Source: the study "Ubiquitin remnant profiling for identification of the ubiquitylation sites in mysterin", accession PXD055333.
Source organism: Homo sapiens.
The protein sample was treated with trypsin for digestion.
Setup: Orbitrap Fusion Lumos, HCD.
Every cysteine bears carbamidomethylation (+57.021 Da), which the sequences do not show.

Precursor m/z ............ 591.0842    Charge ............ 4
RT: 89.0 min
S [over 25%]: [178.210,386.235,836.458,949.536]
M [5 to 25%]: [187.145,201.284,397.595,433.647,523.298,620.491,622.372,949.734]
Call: ATISNDGATILK[GG]LLDVVHPAAK (low, 60%)
Precursor neutral mass: 2360.308 Da
Ion assignments: y4 386.235, y5 523.298, y6 622.372, y8 836.458, y9 949.536